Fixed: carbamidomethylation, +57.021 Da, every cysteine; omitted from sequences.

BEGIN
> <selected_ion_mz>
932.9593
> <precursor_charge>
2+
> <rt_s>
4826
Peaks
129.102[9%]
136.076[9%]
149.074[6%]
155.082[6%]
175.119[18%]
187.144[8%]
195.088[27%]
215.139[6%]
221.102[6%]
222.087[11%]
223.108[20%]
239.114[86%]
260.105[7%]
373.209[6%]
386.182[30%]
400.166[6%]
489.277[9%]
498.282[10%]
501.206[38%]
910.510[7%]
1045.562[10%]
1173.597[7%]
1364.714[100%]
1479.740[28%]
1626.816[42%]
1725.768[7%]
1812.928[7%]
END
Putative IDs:
- THFDPEDLAELVHSVR (prob. 0.90)
Calculated monoisotopic mass: 1863.9115 Da | Precursor error: -4.0 ppm | Bond coverage: 6 of 15 | Residues the ladder does not order: T1-H2, P5-L8, A9-V12, H13-V15
Fragment assignments: 175.119 y1, 221.102 b2-H2O, 239.114 b2, 386.182 b3, 498.282 y4, 501.206 b4, 910.510 y8, 1364.714 y12, 1479.740 y13, 1626.816 y14

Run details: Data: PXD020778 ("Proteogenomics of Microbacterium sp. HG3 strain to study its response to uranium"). Source organism: Microbacterium sp. Digest: trypsin. Measurements were performed with Q Exactive HF as the instrument.